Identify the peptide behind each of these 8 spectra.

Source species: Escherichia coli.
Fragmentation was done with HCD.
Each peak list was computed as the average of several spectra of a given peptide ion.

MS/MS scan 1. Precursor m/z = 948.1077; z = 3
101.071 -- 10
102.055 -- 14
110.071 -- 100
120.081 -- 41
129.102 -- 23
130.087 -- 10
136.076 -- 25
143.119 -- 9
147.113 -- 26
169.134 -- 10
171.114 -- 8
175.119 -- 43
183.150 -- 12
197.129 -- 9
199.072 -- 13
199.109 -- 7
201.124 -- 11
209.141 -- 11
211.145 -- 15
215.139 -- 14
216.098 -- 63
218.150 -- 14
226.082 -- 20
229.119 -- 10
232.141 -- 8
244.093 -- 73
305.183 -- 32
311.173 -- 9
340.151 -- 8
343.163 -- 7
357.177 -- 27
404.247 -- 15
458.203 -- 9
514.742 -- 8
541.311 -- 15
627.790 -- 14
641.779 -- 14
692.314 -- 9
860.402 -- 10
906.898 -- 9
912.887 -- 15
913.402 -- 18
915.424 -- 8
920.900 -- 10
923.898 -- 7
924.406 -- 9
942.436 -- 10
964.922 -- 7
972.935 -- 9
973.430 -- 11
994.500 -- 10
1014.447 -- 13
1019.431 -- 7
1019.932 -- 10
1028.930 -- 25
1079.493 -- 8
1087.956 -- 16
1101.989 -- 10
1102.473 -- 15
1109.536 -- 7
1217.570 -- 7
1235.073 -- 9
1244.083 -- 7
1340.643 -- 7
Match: NELSQYGILPEEWGGESQFVHVSAK + a potassium ion in place of a proton (+37.956 Da) (site open) (0.90)
Protein's organism: Escherichia coli
Ions assigned: 147.11: y1, 218.15: y2, 305.18: y3, 404.25: y4, 541.31: y5, 244.09: b2, 357.18: b3, 129.10: y1-H2O, 130.09: y1-NH3, 201.12: y2-NH3, 1235.07: y22-NH3²⁺, 226.08: b2-H2O, 340.15: b3-NH3, 216.10: a2, 942.44: precursor-NH3³⁺, 143.12: internal-GI-CO, 171.11: internal-GI, 183.15: internal-LP-CO, 211.15: internal-LP, 101.07: Q immonium, 102.06: E immonium, 110.07: H immonium, 120.08: F immonium, 136.08: Y immonium

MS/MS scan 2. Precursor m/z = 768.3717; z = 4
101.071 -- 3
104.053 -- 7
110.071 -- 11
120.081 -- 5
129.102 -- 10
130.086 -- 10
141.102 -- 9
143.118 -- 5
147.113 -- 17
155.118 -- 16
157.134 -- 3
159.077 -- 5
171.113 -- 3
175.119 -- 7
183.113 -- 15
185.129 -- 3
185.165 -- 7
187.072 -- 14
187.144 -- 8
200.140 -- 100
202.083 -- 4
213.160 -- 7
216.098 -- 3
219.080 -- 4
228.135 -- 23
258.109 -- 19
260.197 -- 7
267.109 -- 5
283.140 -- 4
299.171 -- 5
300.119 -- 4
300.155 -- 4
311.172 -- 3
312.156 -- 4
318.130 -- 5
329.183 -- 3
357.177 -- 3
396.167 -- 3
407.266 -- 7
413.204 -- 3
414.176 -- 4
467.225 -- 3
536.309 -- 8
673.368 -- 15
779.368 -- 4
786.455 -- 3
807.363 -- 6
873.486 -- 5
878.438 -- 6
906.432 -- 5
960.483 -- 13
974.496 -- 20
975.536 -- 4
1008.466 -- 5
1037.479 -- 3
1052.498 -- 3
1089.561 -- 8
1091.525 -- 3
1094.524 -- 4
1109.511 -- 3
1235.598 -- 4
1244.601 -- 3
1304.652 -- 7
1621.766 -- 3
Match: NIADAVNSVLTDTIADMSQDTSIHEFIK with a sodium ion in place of a proton (+21.982 Da) (unlocalised) (0.99)
Protein's organism: Escherichia coli
Ions assigned: 147.11: y1, 260.20: y2, 407.27: y3, 536.31: y4, 673.37: y5, 786.46: y6, 873.49: y7, 1089.56: y9, 1304.65: y11, 1621.77: y14, 228.14: b2, 299.17: b3, 807.36: b8, 906.43: b9, 1235.60: b12, 129.10: y1-H2O, 130.09: y1-NH3, 200.14: a2, 779.37: a8, 878.44: a9, 143.12: internal-AV-CO, 157.13: internal-IA-CO, 159.08: internal-AD-CO, 171.11: internal-AV, 185.13: internal-IA, 185.17: internal-VL-CO, 187.07: internal-AD, 202.08: internal-NS, 213.16: internal-VL, 216.10: internal-SQ, 219.08: internal-MS, 267.11: internal-HE, 300.12: internal-TDT-H2O, 300.16: internal-IAD, 318.13: internal-TDT, 396.17: internal-HEF-H2O, 414.18: internal-HEF, 467.23: internal-SIHE, 101.07: Q immonium, 104.05: M immonium, 110.07: H immonium, 120.08: F immonium

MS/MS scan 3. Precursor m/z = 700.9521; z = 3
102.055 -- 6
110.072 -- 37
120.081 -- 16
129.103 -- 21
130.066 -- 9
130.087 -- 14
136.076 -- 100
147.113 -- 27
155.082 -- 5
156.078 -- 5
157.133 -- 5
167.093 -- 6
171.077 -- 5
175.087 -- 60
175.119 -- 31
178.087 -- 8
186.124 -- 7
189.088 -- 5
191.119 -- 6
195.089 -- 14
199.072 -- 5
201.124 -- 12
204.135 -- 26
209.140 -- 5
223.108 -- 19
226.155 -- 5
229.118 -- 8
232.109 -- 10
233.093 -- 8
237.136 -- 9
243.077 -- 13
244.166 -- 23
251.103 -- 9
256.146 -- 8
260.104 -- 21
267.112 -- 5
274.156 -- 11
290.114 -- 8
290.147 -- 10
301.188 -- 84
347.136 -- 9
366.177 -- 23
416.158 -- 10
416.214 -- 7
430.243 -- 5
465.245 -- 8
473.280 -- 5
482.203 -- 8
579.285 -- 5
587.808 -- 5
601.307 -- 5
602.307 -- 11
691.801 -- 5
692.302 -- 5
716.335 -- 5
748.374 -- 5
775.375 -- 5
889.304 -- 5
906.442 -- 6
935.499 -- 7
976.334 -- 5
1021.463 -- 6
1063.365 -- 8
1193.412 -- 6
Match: YSGWV(ox)ESSDNDEHYDPGK (0.90)
Modifications: oxidation on V5; Protein's organism: Escherichia coli; Order not fixed by the main ion series: Y1-S2, G3-E12
Ions assigned: 147.11: y1, 204.14: y2, 301.19: y3, 416.21: y4, 579.29: y5, 290.15: y5²⁺, 716.34: y6, 251.10: b2, 129.10: y1-H2O, 130.09: y1-NH3, 186.12: y2-H2O, 233.09: b2-H2O, 290.11: b3-H2O, 223.11: a2, 155.08: internal-PG, 267.11: internal-EH, 416.16: internal-HYD, 102.06: E immonium, 110.07: H immonium, 136.08: Y immonium

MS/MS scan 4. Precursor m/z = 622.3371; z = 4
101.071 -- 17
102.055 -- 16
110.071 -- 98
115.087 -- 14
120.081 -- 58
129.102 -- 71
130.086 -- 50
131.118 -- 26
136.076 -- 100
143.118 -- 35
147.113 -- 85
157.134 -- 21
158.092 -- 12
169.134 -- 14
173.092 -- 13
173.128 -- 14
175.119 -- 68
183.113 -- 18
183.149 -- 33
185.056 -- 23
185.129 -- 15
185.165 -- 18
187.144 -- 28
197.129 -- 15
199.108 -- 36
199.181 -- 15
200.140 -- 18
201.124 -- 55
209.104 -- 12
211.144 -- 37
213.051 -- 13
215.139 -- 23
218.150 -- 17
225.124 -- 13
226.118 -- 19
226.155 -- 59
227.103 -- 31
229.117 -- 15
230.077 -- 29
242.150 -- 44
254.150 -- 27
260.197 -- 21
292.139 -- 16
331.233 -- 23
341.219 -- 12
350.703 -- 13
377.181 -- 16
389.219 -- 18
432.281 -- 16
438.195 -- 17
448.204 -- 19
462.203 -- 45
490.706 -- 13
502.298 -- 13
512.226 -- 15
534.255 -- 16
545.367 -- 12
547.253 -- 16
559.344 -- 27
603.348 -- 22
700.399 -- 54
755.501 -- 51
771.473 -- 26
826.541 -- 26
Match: IQVTGSEGELGIYPGHAPLLTAIK with a sodium ion in place of a proton (+21.982 Da) (unlocalised) (0.90)
Protein's organism: Escherichia coli
Ions assigned: 147.11: y1, 260.20: y2, 331.23: y3, 432.28: y4, 545.37: y5, 755.50: y7, 826.54: y8, 559.34: y11²⁺, 242.15: b2, 341.22: b3, 129.10: y1-H2O, 130.09: y1-NH3, 502.30: y10-NH3²⁺, 225.12: b2-NH3, 292.14: internal-PGH, 101.07: Q immonium, 102.06: E immonium, 110.07: H immonium, 136.08: Y immonium

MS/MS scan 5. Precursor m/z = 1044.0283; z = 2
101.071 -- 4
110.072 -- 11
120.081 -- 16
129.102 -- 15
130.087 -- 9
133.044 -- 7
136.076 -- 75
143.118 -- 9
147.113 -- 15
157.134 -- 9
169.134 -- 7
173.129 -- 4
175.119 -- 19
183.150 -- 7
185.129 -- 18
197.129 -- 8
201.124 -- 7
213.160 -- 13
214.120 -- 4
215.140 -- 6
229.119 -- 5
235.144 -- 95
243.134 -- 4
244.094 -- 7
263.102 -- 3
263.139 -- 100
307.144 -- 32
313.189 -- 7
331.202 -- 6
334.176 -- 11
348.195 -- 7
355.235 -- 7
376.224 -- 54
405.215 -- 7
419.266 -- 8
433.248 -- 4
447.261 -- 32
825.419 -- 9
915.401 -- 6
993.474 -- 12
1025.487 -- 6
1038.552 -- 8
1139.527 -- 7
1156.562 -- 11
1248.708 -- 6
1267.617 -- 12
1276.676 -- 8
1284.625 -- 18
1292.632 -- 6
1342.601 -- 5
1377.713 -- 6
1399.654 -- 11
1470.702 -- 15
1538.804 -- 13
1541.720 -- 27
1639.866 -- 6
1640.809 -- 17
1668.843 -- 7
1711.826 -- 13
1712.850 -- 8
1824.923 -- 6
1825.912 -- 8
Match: YVLAVAADQLPLFDELC(cam)K with a sodium ion in place of a proton (+21.982 Da); the site is not settled (0.99)
Protein's organism: Escherichia coli
Ions assigned: 147.11: y1, 307.14: y2, 1156.56: y9, 1284.63: y10, 1399.65: y11, 1470.70: y12, 1541.72: y13, 1640.81: y14, 1711.83: y15, 1824.92: y16, 263.14: b2, 376.22: b3, 447.26: b4, 129.10: y1-H2O, 130.09: y1-NH3, 1025.49: y8-H2O, 1267.62: y10-NH3, 235.14: a2, 419.27: a4, 157.13: internal-LA-CO, 185.13: internal-LA, 213.16: internal-VL, 244.09: internal-DQ, 263.10: internal-FD, 313.19: internal-AVAA, 355.24: internal-LAVA, 101.07: Q immonium, 120.08: F immonium, 133.04: C(cam) immonium, 136.08: Y immonium, 1712.85: y15 isotope, 1825.91: y16 isotope

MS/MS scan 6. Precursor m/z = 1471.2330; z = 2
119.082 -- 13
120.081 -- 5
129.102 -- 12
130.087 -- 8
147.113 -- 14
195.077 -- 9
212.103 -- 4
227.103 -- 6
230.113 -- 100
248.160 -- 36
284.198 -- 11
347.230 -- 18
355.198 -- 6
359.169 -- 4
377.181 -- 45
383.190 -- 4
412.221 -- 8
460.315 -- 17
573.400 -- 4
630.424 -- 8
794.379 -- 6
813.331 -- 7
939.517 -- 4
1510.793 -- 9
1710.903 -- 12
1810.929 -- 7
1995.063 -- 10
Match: TQFMGPEGVANVSLSNIAGESAEGLLVTK with a sodium ion in place of a proton (+21.982 Da); the site is not settled (0.90)
Protein's organism: Escherichia coli
Ions assigned: 147.11: y1, 248.16: y2, 347.23: y3, 460.32: y4, 573.40: y5, 630.42: y6, 939.52: y9, 1510.79: y15, 1710.90: y17, 1995.06: y20, 230.11: b2, 377.18: b3, 129.10: y1-H2O, 130.09: y1-NH3, 212.10: b2-H2O, 359.17: b3-H2O, 227.10: internal-PE, 284.20: internal-GLL, 383.19: internal-PEGV, 120.08: F immonium

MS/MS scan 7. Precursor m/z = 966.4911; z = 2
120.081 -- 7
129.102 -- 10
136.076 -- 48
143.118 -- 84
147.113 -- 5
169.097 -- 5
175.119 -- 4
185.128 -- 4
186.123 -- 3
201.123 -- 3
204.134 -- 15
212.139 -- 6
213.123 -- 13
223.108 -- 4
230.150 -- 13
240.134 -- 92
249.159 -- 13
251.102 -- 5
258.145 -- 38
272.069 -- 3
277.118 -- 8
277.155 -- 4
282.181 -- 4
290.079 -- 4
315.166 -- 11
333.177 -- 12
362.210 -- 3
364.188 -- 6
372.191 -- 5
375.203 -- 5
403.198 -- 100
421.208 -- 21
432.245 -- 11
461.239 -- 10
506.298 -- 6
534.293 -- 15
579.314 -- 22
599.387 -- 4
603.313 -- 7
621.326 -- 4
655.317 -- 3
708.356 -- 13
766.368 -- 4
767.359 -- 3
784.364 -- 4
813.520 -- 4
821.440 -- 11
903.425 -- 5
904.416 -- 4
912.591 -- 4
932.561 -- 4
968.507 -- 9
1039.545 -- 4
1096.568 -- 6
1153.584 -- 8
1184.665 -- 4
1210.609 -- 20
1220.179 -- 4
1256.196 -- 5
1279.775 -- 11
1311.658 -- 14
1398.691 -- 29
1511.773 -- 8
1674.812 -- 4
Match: IS(cam)YISTGGGAFLEFVEGK (0.99)
Modifications: carbamidomethylation on S2; Protein's organism: Escherichia coli; Order not fixed by the main ion series: I1-S2
Ions assigned: 147.11: y1, 204.13: y2, 333.18: y3, 432.25: y4, 579.31: y5, 708.36: y6, 821.44: y7, 968.51: y8, 1039.55: y9, 1096.57: y10, 1153.58: y11, 1210.61: y12, 1311.66: y13, 1398.69: y14, 1511.77: y15, 258.15: b2, 421.21: b3, 534.29: b4, 621.33: b5, 129.10: y1-H2O, 186.12: y2-H2O, 315.17: y3-H2O, 240.13: b2-H2O, 403.20: b3-H2O, 603.31: b5-H2O, 230.15: a2, 506.30: a4, 201.12: internal-IS, 249.16: internal-YI-CO, 277.12: internal-EF, 277.16: internal-YI, 364.19: internal-YIS, 461.24: internal-AFLE, 120.08: F immonium, 136.08: Y immonium

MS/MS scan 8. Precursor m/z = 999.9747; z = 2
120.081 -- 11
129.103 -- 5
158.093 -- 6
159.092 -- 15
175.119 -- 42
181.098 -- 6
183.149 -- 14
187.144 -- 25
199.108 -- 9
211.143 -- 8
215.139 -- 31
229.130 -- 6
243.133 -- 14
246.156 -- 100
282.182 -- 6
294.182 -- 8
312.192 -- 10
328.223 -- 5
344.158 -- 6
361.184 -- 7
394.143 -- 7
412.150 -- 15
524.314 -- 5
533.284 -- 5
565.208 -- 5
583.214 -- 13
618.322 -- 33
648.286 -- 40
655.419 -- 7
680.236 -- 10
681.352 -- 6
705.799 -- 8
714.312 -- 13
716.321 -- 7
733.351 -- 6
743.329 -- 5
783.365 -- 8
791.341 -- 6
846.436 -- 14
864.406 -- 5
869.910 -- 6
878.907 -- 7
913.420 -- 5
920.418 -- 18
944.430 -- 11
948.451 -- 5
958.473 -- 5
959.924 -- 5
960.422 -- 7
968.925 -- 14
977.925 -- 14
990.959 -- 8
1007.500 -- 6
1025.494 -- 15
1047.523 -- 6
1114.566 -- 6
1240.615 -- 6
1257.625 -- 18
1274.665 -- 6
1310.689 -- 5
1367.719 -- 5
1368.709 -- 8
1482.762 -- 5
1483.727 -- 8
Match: IEPIAELFSDLDGSIDAR with a potassium ion in place of a proton (+37.956 Da); the site is not settled (0.90)
Protein's organism: Escherichia coli
Ions assigned: 175.12: y1, 246.16: y2, 361.18: y3, 618.32: y6, 733.35: y7, 846.44: y8, 878.91: y16²⁺, 243.13: b2, 524.31: b5, 158.09: y1-NH3, 229.13: y2-NH3, 344.16: y3-NH3, 716.32: y7-NH3, 869.91: y16-H2O²⁺, 215.14: a2, 312.19: a3, 990.96: precursor-H2O²⁺, 183.15: internal-PI-CO, 211.14: internal-PI, 282.18: internal-PIA, 120.08: F immonium